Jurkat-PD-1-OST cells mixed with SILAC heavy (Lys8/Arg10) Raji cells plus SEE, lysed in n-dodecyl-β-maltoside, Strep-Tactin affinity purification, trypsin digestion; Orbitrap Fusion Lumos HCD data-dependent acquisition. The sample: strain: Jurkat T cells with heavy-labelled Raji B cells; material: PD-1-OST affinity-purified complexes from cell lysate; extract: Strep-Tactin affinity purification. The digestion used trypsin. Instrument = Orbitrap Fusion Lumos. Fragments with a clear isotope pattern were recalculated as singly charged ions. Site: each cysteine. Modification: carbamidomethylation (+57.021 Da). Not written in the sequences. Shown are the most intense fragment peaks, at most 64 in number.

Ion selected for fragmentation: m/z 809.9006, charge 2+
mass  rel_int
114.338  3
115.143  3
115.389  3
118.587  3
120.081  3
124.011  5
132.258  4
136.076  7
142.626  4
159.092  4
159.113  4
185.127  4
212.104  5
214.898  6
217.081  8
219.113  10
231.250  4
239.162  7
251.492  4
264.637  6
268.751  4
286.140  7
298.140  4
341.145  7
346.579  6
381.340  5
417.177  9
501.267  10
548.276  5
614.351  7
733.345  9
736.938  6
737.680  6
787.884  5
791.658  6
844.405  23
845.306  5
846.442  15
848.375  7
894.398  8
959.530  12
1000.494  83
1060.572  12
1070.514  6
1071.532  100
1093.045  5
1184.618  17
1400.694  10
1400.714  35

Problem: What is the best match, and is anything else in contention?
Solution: FASEIAGVDDLGTTGR(+10.01)
Conf.: 99%

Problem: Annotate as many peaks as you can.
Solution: 1071.532: y11; 1000.494: y10; 844.405: y8; 1184.618: y12; 219.113: b2; 501.267: y5; 1400.694: y14; 417.177: b4-H2O; 217.081: int(SE); 286.140: int(DLG); 614.351: y6; 548.276: b5; 185.127: y1; 120.081: imm(F)

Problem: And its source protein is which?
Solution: NADH-ubiquinone oxidoreductase 75 kDa subunit, mitochondrial (NDUFS1, P28331), residues 185 to 200.

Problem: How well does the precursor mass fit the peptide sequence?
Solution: m/z calculated: 809.9010. Resulting error: -0.5 ppm.